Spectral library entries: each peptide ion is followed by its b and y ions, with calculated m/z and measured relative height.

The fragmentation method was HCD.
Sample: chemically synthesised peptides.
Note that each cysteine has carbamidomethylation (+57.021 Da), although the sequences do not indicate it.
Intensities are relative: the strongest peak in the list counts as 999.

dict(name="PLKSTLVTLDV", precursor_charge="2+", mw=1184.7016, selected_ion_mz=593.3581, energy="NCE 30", productMz=np.array([118.086, 211.144, 233.113, 320.705, 339.239, 346.197, 370.239, 420.763, 426.271, 447.245, 477.305, 527.319, 534.819, 640.403, 739.471, 840.519, 953.603, 975.572, 1068.630, 1088.656]), rel=np.array([230, 150, 999, 20, 180, 150, 100, 310, 40, 120, 160, 70, 829, 290, 789, 460, 200, 100, 200, 20]), ion=["y1", "b2", "y2", "b6++", "b3", "y3", "b7++", "b8++", "b4", "y4", "b9++", "b5", "b10++", "b6", "b7", "b8", "b9", "y9", "b10", "y10"])

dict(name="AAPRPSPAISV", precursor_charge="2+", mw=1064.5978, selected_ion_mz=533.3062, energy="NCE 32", productMz=np.array([118.086, 143.081, 205.118, 318.202, 339.190, 374.709, 396.235, 431.251, 474.767, 486.292, 580.320, 677.373, 748.410, 861.494, 923.531, 948.526]), rel=np.array([130, 50, 749, 30, 40, 70, 60, 30, 50, 20, 90, 40, 999, 739, 80, 90]), ion=["y1", "b2", "y2", "y3", "b7++", "b8++", "b4", "b9++", "b10++", "y5", "b6", "b7", "b8", "b9", "y9", "b10"])

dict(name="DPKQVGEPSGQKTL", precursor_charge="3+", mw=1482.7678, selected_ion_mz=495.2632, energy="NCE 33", productMz=np.array([132.102, 213.087, 233.150, 284.658, 313.169, 341.182, 361.245, 365.708, 377.690, 469.241, 546.325, 568.309, 625.330, 626.320, 633.357, 730.409, 754.373]), rel=np.array([90, 30, 90, 10, 60, 90, 120, 999, 50, 150, 130, 100, 180, 70, 260, 320, 190]), ion=["y1", "b2", "y2", "b5++", "b6++", "b3", "y3", "y7++", "b7++", "b4", "y5", "b5", "b6", "b12++", "y6", "y7", "b7"])

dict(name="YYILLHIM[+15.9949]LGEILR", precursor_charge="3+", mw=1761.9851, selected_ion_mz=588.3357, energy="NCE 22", productMz=np.array([327.134, 440.218, 480.781, 549.310, 587.351, 588.828, 605.852, 662.394, 718.937, 800.468]), rel=np.array([210, 40, 20, 40, 20, 500, 120, 220, 999, 170]), ion=["b2", "b3", "y8++", "y9++", "y5", "b9++", "y10++", "y11++", "y12++", "y13++"])

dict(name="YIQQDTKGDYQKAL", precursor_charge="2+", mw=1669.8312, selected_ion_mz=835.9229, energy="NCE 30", productMz=np.array([203.139, 277.155, 331.234, 405.213, 459.293, 525.249, 533.272, 606.780, 622.356, 633.820, 648.299, 697.849, 734.857, 749.346, 754.391, 770.376, 794.404, 922.499, 1023.547, 1049.490, 1138.574, 1212.553, 1266.632, 1340.612, 1394.691]), rel=np.array([91, 659, 818, 613, 68, 68, 182, 68, 182, 68, 204, 522, 68, 136, 227, 999, 227, 136, 295, 409, 250, 227, 295, 431, 295]), ion=["y2", "b2", "y3", "b3", "y4", "b9++", "b4", "b10++", "y5", "y11++", "b5", "y12++", "b12++", "b6", "y13++", "b13++", "y7", "y8", "y9", "b9", "y10", "b10", "y11", "b11", "y12"])

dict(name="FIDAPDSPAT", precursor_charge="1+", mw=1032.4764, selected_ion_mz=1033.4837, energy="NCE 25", productMz=np.array([261.160, 288.155, 375.187, 376.187, 447.224, 544.277, 587.267, 658.304, 659.304, 746.336, 773.331, 843.388, 886.415, 914.425]), rel=np.array([20, 170, 80, 80, 120, 30, 999, 180, 50, 300, 60, 30, 10, 120]), ion=["b2", "y3", "y4", "b3", "b4", "b5", "y6", "y7", "b6", "b7", "y8", "b8", "y9", "b9"])

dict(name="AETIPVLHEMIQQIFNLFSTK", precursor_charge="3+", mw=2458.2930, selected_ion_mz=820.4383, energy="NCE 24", productMz=np.array([147.113, 201.087, 248.160, 302.135, 335.193, 415.219, 482.261, 561.287, 595.345, 613.332, 681.858, 709.388, 745.887, 802.429, 856.456, 868.445, 924.987, 969.540, 974.522, 989.527, 990.525, 1023.048, 1079.590, 1097.599, 1121.566, 1130.114, 1225.658, 1234.650, 1338.742, 1362.709, 1469.782, 1490.767, 1598.825]), rel=np.array([20, 210, 20, 370, 100, 90, 70, 10, 30, 20, 30, 80, 90, 20, 320, 50, 40, 120, 10, 20, 20, 999, 70, 100, 50, 140, 60, 60, 20, 30, 20, 10, 20]), ion=["y1", "b2", "y2", "b3", "y3", "b4", "y4", "b10++", "y5", "y10++", "b12++", "y6", "b13++", "b14++", "y7", "y14++", "y15++", "y8", "y16++", "b17++", "b9", "y17++", "y18++", "y9", "b10", "y19++", "y10", "b11", "y11", "b12", "y12", "b13", "y13"])

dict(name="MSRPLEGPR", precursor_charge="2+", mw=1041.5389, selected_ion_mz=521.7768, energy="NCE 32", productMz=np.array([175.119, 219.080, 272.172, 329.193, 334.690, 375.181, 386.195, 412.741, 456.257, 458.236, 571.320, 585.318, 668.373, 714.360, 771.382, 868.435]), rel=np.array([170, 80, 40, 819, 90, 490, 40, 60, 40, 60, 40, 70, 999, 709, 240, 80]), ion=["y1", "b2", "y2", "y3", "y6++", "b3", "b7++", "y7++", "y8++", "y4", "y5", "b5", "y6", "b6", "b7", "b8"])

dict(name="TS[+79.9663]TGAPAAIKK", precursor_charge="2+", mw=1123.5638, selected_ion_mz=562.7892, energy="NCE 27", productMz=np.array([147.113, 269.053, 275.208, 314.213, 349.732, 378.242, 388.292, 427.122, 428.766, 459.329, 498.160, 512.265, 530.366, 627.419, 698.456, 755.477, 856.525]), rel=np.array([130, 100, 230, 40, 20, 30, 50, 20, 120, 60, 20, 50, 40, 999, 100, 410, 140]), ion=["y1", "b2", "y2", "y6++", "y7++", "y8++", "y3", "b4", "y9++", "y4", "b5", "y10++", "y5", "y6", "y7", "y8", "y9"])

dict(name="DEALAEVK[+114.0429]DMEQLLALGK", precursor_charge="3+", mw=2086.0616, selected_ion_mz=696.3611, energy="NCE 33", productMz=np.array([147.113, 204.134, 245.077, 316.114, 317.218, 388.255, 429.198, 501.340, 614.424, 629.278, 680.369, 729.903, 742.482, 829.943, 850.414, 871.525, 886.485, 1002.565, 1117.592, 1359.730]), rel=np.array([160, 380, 999, 879, 280, 350, 130, 190, 130, 50, 240, 170, 140, 110, 50, 150, 100, 150, 350, 150]), ion=["y1", "y2", "b2", "b3", "y3", "y4", "b4", "y5", "y6", "b6", "y11++", "y12++", "y7", "y14++", "b14++", "y8", "y15++", "y9", "y10", "y11"])

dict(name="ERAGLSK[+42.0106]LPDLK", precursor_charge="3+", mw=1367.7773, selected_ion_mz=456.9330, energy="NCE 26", productMz=np.array([147.113, 236.642, 260.197, 286.151, 293.184, 375.224, 378.237, 392.719, 414.210, 421.753, 449.261, 472.277, 527.294, 585.361, 614.326, 755.466, 784.431, 842.498, 897.515]), rel=np.array([70, 110, 400, 10, 50, 60, 10, 100, 100, 40, 10, 999, 300, 370, 140, 90, 470, 60, 70]), ion=["y1", "y4++", "y2", "b2", "y5++", "y3", "y6++", "b7++", "b4", "y7++", "b8++", "y4", "b5", "y5", "b6", "y6", "b7", "y7", "b8"])

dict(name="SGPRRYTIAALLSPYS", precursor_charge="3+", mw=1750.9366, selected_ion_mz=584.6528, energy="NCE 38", productMz=np.array([106.050, 269.113, 366.166, 409.717, 453.198, 466.259, 501.778, 537.296, 593.838, 650.380, 693.896, 742.423, 1073.585, 1186.669]), rel=np.array([103, 103, 185, 10, 21, 21, 103, 587, 999, 505, 639, 21, 21, 10]), ion=["y1", "y2", "y3", "b7++", "y4", "b8++", "b9++", "b10++", "b11++", "b12++", "b13++", "b14++", "b10", "b11"])

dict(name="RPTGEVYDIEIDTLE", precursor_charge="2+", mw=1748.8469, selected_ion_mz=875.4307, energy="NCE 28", productMz=np.array([148.060, 254.161, 261.145, 362.192, 459.719, 477.219, 516.261, 541.273, 580.783, 590.303, 637.325, 640.341, 694.838, 719.346, 745.362, 801.904, 803.405, 918.432, 1031.516, 1160.558, 1273.642, 1388.669, 1489.717]), rel=np.array([120, 50, 420, 100, 150, 80, 210, 60, 989, 50, 290, 140, 360, 30, 629, 30, 140, 460, 509, 999, 320, 250, 190]), ion=["y1", "b2", "y2", "y3", "b8++", "y4", "b9++", "b5", "b10++", "y5", "b11++", "b6", "b12++", "y6", "b13++", "b14++", "b7", "b8", "b9", "b10", "b11", "b12", "b13"])

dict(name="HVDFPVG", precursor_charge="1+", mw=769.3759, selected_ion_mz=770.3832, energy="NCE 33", productMz=np.array([175.108, 237.135, 272.160, 352.162, 419.229, 499.230, 596.283, 695.351]), rel=np.array([20, 999, 450, 999, 130, 769, 90, 70]), ion=["y2", "b2", "y3", "b3", "y4", "b4", "b5", "b6"])